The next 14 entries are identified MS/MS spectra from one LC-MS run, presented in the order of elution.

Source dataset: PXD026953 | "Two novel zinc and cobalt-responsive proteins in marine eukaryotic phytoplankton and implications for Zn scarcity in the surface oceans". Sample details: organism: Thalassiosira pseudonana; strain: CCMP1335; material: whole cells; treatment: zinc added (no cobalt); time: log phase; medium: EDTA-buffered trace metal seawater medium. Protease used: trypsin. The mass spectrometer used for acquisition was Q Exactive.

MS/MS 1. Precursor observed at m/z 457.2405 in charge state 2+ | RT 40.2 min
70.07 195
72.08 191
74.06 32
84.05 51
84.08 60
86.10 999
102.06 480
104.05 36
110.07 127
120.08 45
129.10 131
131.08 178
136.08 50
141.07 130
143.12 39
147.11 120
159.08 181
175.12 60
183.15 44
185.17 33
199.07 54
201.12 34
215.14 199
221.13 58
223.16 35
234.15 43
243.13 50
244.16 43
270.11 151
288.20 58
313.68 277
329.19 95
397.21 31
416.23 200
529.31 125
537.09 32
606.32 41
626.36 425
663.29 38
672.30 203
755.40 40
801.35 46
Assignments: 175.12 [y1 +R], 329.19 [y3 +GP], 416.23 [y4 +S], 529.31 [y5 +L], 626.36 [y6 +P], 313.68 [y6(2+)], 755.40 [y7 +E], 159.08 [b2 +AS], 141.07 [b2-18], 270.11 [b3-18], 131.08 [a2], 201.12 [internal LS], 70.07 [P immonium], 84.05 [E-18 immonium], 86.10 [L/I immonium], 102.06 [E immonium]
Proposed sequence: ASEPLSGPR
ID confidence: 0.99
Mods: none | Calculated mass: 912.4665 Da | Mass error: -0.1 ppm | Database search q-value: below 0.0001

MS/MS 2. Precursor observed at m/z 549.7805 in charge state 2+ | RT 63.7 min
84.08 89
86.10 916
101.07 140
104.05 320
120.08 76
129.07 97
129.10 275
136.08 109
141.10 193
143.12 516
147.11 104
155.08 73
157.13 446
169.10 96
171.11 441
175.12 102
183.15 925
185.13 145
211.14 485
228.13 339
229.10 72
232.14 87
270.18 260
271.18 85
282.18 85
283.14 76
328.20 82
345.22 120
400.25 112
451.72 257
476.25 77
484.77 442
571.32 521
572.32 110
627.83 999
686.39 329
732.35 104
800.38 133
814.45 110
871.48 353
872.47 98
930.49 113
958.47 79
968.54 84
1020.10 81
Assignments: 175.12 [y1 +R], 232.14 [y2 +G], 345.22 [y3 +I], 571.32 [y5 +PE], 800.38 [y8 +GGD], 171.11 [b2 +GL], 228.13 [b3 +G], 328.20 [y3-17], 143.12 [a2], 86.10 [L/I immonium]
Proposed sequence: GLGAGGDPEIGR
ID confidence: 0.99
Mods: none | Calculated mass: 1097.5465 Da | Mass error: -0.1 ppm | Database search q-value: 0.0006

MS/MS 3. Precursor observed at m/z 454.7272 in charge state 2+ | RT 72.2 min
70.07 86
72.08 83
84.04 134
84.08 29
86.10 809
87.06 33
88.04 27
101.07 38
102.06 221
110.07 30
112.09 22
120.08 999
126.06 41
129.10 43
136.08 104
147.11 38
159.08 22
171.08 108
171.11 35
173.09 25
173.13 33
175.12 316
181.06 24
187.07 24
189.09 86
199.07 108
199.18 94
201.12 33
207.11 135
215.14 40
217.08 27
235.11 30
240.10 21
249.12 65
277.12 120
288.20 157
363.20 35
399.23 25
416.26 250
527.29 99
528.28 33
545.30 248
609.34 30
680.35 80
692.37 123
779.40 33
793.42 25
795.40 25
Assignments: 175.12 [y1 +R], 288.20 [y2 +L], 416.26 [y3 +Q], 545.30 [y4 +E], 692.37 [y5 +F], 779.40 [y6 +S], 217.08 [b2 +ES], 399.23 [y3-17], 527.29 [y4-18], 528.28 [y4-17], 199.07 [b2-18], 102.06 [a1], 189.09 [a2], 207.11 [internal SF-28], 235.11 [internal SF], 249.12 [internal FE-28], 277.12 [internal FE], 84.04 [E-18 immonium], 86.10 [L/I immonium], 101.07 [Q immonium], 112.09 [R-17 immonium], 120.08 [F immonium]
Proposed sequence: ESFEQLR
ID confidence: 0.99
Mods: none | Calculated mass: 907.4399 Da | Mass error: -0.1 ppm | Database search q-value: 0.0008

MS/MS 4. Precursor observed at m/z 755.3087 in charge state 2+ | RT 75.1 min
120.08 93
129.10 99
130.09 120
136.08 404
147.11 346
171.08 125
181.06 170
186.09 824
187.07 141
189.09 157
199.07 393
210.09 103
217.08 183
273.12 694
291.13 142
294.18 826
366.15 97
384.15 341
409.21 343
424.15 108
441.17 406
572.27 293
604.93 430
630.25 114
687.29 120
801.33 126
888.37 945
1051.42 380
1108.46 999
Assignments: 147.11 [y1 +K], 294.18 [y2 +F], 409.21 [y3 +D], 572.27 [y4 +Y], 687.29 [y5 +D], 801.33 [y6 +N], 888.37 [y7 +S], 1051.42 [y8 +Y], 1108.46 [y9 +G], 217.08 [b2 +ES], 129.10 [y1-18], 130.09 [y1-17], 199.07 [b2-18], 384.15 [b4-18], 441.17 [b5-18], 189.09 [a2], 186.09 [internal GQ], 273.12 [internal SGQ], 120.08 [F immonium], 136.08 [Y immonium]
Proposed sequence: ESGQGYSNDYDFK
ID confidence: 0.99
Mods: none | Calculated mass: 1508.6056 Da | Mass error: -1.8 ppm | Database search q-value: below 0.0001

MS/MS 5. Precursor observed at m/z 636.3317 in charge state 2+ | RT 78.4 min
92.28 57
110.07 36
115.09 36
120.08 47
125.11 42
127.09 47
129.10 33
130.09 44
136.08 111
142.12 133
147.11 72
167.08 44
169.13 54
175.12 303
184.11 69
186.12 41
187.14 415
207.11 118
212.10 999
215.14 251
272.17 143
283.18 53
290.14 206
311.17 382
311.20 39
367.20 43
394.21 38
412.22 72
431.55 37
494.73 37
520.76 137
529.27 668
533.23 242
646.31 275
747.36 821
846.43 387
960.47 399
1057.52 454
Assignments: 175.12 [y1 +R], 290.14 [y2 +D], 533.23 [y4 +NE], 646.31 [y5 +L], 747.36 [y6 +T], 846.43 [y7 +V], 960.47 [y8 +N], 1057.52 [y9 +P], 529.27 [y9(2+)], 215.14 [b2 +LT], 187.14 [a2], 184.11 [internal PN-28], 212.10 [internal PN], 311.17 [internal PNV], 412.22 [internal TPNV]
Proposed sequence: LTPNVTLNEDR
ID confidence: 0.99
Mods: none | Calculated mass: 1270.6517 Da | Mass error: -2.3 ppm | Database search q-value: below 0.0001

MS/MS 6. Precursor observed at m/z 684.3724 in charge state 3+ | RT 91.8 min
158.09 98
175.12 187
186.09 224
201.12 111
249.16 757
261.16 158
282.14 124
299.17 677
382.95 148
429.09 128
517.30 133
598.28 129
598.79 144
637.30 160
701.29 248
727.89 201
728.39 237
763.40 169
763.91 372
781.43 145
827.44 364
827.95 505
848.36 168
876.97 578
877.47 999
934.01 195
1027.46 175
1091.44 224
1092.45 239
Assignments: 175.12 [y1 +R], 517.30 [y4 +QTI], 727.89 [y13(2+)], 763.40 [y14(2+) +A], 827.44 [y15(2+) +Q], 876.97 [y16(2+) +V], 186.09 [b2 +NA], 299.17 [b3 +I], 282.14 [b3-17], 158.09 [a2], 728.39 [y13(2+) isotope], 877.47 [y16(2+) isotope]
Proposed sequence: NAIVQASSPELGNRPQTIR
ID confidence: 0.90
Mods: none | Calculated mass: 2050.0919 Da | Mass error: +1.7 ppm | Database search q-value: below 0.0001

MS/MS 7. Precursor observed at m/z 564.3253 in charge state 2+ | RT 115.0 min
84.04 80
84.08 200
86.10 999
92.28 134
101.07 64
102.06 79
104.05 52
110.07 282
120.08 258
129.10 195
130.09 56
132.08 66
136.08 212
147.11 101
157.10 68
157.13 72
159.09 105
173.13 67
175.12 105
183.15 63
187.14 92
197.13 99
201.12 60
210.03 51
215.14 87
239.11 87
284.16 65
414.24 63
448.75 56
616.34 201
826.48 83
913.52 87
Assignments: 175.12 [y1 +R], 616.34 [y6], 826.48 [y8 +PI], 913.52 [y9 +S], 215.14 [b2 +LT], 448.75 [y9-17(2+)], 197.13 [b2-18], 284.16 [b3-18], 187.14 [a2], 86.10 [L/I immonium]
Proposed sequence: LTSPIDLAAAR
ID confidence: 0.90
Mods: none | Calculated mass: 1126.6346 Da | Mass error: +1.3 ppm | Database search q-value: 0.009

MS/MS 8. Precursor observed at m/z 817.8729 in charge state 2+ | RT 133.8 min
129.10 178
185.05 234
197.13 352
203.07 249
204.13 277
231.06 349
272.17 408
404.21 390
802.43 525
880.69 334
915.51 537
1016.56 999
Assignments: 204.13 [y2 +GK], 404.21 [y4 +EA], 802.43 [y8], 915.51 [y9 +L], 1016.56 [y10 +T], 231.06 [b2 +DD], 129.10 [y1-18], 203.07 [a2]
Proposed sequence: DDSDDATLIDAVEAGK
ID confidence: 0.90
Mods: none | Calculated mass: 1633.7319 Da | Mass error: -0.4 ppm | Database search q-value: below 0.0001

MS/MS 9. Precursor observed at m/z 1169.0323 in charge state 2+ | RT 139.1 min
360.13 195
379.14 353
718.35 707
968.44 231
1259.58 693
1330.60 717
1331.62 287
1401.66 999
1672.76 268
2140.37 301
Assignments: 718.35 [y6], 968.44 [y8 +SY], 1259.58 [y11 +GYA], 1330.60 [y12 +A], 1401.66 [y13 +A], 379.14 [b3 +FAC(cam)], 360.13 [internal C(cam)AQ]
Proposed sequence: FAC(cam)AQSSAIAAGYASYPMDTVR
ID confidence: 0.90
Mods: carbamidomethylation on C3 | Calculated mass: 2336.0566 Da | Mass error: -2.8 ppm | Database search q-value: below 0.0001

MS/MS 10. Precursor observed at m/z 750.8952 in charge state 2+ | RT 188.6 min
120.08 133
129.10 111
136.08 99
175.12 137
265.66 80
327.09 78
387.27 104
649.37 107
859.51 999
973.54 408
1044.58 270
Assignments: 175.12 [y1 +R], 387.27 [y3 +LV], 649.37 [y5 +FD], 859.51 [y7 +PI], 973.54 [y8 +N], 1044.58 [y9 +A], 327.09 [b4-17], 120.08 [F immonium]
Proposed sequence: GNGDLANPIFDLVR
ID confidence: 0.90
Mods: none | Calculated mass: 1499.7732 Da | Mass error: +1.7 ppm | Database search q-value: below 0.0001

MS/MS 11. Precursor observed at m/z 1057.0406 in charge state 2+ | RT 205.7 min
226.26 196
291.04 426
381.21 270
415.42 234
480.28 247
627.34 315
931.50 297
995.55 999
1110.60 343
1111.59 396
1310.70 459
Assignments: 381.21 [y3 +AYK], 480.28 [y4 +V], 627.34 [y5 +F], 995.55 [y9], 1110.60 [y10 +D], 1310.70 [y12 +SL]
Proposed sequence: VLGPFC(cam)ESLDPSLAFVAYK
ID confidence: 0.90
Mods: carbamidomethylation on C6 | Calculated mass: 2112.0602 Da | Mass error: +3.1 ppm | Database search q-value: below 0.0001

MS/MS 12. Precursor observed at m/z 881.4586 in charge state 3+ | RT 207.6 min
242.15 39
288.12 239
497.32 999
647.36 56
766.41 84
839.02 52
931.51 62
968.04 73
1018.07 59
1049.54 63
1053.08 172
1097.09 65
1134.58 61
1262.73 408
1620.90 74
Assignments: 497.32 [y4], 1262.73 [y12], 1620.90 [y15 +NML], 931.51 [y17(2+) +IQ], 1053.08 [y20(2+) +ATA], 288.12 [b3 +SAE], 242.15 [internal IQ]
Proposed sequence: SAEYSATAIQNMLPAILQAGDPPRK
ID confidence: 0.90
Mods: none | Calculated mass: 2641.3534 Da | Mass error: +0.2 ppm | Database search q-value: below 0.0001

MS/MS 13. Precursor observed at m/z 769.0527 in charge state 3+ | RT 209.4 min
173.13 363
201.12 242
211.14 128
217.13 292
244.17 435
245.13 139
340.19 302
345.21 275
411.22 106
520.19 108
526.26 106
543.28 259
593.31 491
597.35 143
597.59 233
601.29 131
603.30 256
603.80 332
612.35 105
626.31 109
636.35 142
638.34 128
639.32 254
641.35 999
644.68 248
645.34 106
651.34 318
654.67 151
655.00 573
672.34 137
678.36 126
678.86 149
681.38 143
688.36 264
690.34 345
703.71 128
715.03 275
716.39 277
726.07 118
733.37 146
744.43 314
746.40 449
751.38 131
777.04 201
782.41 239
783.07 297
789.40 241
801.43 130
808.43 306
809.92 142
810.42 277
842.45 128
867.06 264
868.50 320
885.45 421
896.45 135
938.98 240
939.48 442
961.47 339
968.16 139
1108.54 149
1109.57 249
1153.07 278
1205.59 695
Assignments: 244.17 [y2 +PK], 345.21 [y3 +T], 801.43 [y7], 961.47 [y8 +C(cam)], 1108.54 [y9 +F], 1205.59 [y10 +P], 603.30 [y10(2+)], 201.12 [b2 +TV], 543.28 [b5 +DNI], 690.34 [b6 +F], 526.26 [b5-17], 672.34 [b6-18], 173.13 [a2], 1153.07 [p(2+)], 340.19 [internal PLE], 411.22 [internal PLEA], 520.19 [internal PFC(cam)D], 603.80 [y10(2+) isotope]
Proposed sequence: TVDNIFPLEAPFC(cam)DIDLTPK
ID confidence: 0.90
Mods: carbamidomethylation on C13 | Calculated mass: 2304.1348 Da | Mass error: +0.6 ppm | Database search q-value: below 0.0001

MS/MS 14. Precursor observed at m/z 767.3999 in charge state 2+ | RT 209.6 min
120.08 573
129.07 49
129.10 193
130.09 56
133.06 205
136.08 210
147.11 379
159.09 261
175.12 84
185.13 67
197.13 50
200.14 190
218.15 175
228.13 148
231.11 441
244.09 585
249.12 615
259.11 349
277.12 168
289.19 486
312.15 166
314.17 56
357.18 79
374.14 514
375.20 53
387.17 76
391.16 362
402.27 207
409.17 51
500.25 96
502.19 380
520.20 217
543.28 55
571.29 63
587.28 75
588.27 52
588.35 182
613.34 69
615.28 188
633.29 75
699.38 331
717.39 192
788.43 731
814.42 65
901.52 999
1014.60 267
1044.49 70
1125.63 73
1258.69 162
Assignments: 147.11 [y1 +K], 218.15 [y2 +A], 289.19 [y3 +A], 402.27 [y4 +I], 588.35 [y5 +W], 717.39 [y6 +E], 788.43 [y7 +A], 901.52 [y8 +I], 1014.60 [y9 +I], 277.12 [b2 +EF], 520.20 [b4 +DQ], 633.29 [b5 +I], 129.10 [y1-18], 130.09 [y1-17], 200.14 [y2-18], 699.38 [y6-18], 1125.63 [y10-17], 259.11 [b2-18], 374.14 [b3-18], 502.19 [b4-18], 615.28 [b5-18], 249.12 [a2], 185.13 [internal IA], 244.09 [internal DQ], 314.17 [internal IAE], 357.18 [internal DQI], 387.17 [internal AEW], 391.16 [internal FDQ], 500.25 [internal IAEW], 120.08 [F immonium], 159.09 [W immonium]
Proposed sequence: EFDQIIAEWIAAK
ID confidence: 0.99
Mods: none | Calculated mass: 1532.7875 Da | Mass error: -1.5 ppm | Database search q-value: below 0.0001